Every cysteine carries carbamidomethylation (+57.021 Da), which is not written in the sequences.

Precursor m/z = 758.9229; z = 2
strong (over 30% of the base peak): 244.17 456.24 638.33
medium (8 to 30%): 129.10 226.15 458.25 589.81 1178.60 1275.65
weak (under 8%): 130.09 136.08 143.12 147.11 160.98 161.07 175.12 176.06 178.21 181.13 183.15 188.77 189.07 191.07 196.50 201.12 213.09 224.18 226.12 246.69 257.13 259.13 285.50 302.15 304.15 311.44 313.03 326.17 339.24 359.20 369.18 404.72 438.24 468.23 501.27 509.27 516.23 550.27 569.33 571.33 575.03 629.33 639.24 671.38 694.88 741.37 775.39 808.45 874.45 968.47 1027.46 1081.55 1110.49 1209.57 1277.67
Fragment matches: {"175.12": "y1", "224.18": "b2-H2O", "339.24": "b3", "404.72": "y7 2+", "468.23": "int(PPLC)", "501.27": "y4", "589.81": "y10 2+", "629.33": "y11-H2O 2+", "638.33": "y11 2+", "671.38": "y6", "694.88": "y12 2+", "808.45": "y7", "968.47": "y8", "1081.55": "y9", "1178.60": "y10", "1275.65": "y11"}
Top candidate: KLPPLCHGLPTQR, 99%
Mods: only the fixed ones | Formula: C67H113N21O17S | Calculated monoisotopic mass: 1515.8344 Da | Backbone bonds with an ion: 9 of 12 | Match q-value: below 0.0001 | Organism: Homo sapiens | Observed mass: 1515.831 Da

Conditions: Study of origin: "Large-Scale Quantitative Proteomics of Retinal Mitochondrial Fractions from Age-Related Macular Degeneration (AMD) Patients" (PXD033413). Biological source: Homo sapiens. Experimental condition: material: retinal pigment epithelium, organelle-enriched fraction; clinical group: no AMD (Minnesota Grading System stage 1). Proteolysis: trypsin. Instrument: Orbitrap Fusion Lumos.